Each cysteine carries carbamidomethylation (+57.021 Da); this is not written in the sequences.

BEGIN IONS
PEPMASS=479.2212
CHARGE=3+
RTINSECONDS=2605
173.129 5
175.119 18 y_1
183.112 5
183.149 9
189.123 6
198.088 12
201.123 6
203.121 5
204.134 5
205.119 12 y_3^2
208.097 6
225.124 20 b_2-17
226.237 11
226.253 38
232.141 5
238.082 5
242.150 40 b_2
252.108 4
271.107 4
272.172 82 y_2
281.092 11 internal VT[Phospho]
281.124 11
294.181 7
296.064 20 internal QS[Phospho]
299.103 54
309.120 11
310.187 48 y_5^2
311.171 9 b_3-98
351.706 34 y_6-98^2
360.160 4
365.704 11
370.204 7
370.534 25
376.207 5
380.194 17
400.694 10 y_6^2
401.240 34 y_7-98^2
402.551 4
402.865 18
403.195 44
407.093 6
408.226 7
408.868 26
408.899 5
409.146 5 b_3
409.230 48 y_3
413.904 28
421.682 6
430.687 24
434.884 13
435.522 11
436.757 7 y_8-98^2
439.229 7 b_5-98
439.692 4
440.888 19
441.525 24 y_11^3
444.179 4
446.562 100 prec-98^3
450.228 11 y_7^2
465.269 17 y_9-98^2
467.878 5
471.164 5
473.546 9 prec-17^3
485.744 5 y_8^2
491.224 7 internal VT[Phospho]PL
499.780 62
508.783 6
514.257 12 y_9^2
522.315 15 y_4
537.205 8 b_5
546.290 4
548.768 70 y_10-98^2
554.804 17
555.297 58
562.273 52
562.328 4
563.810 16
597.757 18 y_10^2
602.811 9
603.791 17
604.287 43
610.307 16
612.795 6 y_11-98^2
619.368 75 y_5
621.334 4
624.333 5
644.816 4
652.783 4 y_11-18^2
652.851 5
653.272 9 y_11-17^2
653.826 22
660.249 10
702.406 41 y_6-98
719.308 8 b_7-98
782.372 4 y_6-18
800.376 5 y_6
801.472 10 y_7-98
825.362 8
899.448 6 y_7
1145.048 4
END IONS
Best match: IQS[Phospho]GAVT[Phospho]PLHPR (prob. 0.99)
Modifications: phosphorylation on S3 and phosphorylation on T7
Molecular formula: C56H96N18O22P2
Calculated mass: 1434.6422 Da
Mass error: -0.3 ppm
Bonds covered: 11 of 11
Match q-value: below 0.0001
Observed mass: 1434.642 Da
Residues the ladder does not order: none

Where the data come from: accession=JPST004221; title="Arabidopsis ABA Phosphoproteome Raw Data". The sample analysed here came from Arabidopsis thaliana. Sample details: strain: Col-0; genotype: wild type; material: shoot; treatment: abscisic acid (ABA); dose: 50 µM; time: 90 min; extract: phosphopeptide enrichment (HAMMOC). The proteins were cleaved with trypsin. Fragmentation by HCD; spectra measured on Q Exactive.